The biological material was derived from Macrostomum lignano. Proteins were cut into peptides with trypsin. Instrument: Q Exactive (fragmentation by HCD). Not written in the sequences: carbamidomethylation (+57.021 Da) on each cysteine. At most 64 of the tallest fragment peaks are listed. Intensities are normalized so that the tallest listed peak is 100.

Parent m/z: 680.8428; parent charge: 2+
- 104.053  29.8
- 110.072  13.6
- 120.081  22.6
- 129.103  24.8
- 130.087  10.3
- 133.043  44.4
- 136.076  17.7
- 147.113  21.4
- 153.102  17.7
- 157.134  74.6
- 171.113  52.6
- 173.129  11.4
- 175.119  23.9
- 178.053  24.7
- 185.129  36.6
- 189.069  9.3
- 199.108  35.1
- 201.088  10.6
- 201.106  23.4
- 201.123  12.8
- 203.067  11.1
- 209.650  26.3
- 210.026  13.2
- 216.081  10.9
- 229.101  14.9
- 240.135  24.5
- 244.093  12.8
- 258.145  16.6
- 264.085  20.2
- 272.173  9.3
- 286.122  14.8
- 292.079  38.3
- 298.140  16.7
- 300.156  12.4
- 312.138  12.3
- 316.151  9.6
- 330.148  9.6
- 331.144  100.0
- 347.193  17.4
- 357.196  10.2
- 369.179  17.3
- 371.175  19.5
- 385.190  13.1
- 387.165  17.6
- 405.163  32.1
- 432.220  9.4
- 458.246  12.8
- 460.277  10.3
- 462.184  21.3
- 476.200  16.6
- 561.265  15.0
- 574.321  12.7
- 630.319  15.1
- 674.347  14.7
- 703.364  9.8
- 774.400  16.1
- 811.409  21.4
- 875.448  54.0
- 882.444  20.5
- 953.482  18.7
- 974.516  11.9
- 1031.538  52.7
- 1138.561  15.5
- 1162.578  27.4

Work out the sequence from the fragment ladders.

The precursor ion (m/z 680.8428, charge 2+) has a neutral mass of 1359.671 Da.

With water plus a proton (19.018) as the starting point, the y ladder from the C-terminus reads:
y1 147.113: +128.095 = K
y3 347.193: +200.080 = a mass that would fit A + E
y4 460.277: +113.084 = L/I
y5 574.321: +114.044 = N
y6 703.364: +129.043 = E
y7 774.400: +71.036 = A
y8 875.448: +101.048 = T
y9 974.516: +99.068 = V
y10 1031.538: +57.022 = G
y11 1162.578: +131.040 = M
Interval from the last y ion to the full peptide (MH+): 198.10 = a mass that would fit P + T

The b ions, taken from the N-terminus, build up from a proton (1.007):
b2 199.108: +198.101 = a mass that would fit P + T
b3 330.148: +131.040 = M

The steps fix [gap 198.101]MGVTAENL[gap 200.080]K, where a mass stands for residues that they leave open. Leu and Ile weigh the same, so both are written L.

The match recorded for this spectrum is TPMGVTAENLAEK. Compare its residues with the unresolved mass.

- TP: calculated 198.100, observed 198.101
- AE: calculated 200.080, observed 200.080
Total: 1359.670 Da calculated, 1359.671 Da from the precursor.

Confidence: 99%
Fragment ions: 875.448 [y8], 1031.538 [y10], 171.113 [a2], 199.108 [b2], 104.053 [M immonium], 1162.578 [y11], 129.103 [y1-H2O], 147.113 [y1], 347.193 [y3], 258.145 [y2-H2O], 774.400 [y7], 630.319 [y12++], 286.122 [PMG internal], 385.190 [PMGV internal], 574.321 [y5], 312.138 [b3-H2O], 974.516 [y9], 130.087 [y1-NH3], 460.277 [y4], 703.364 [y6], 330.148 [b3]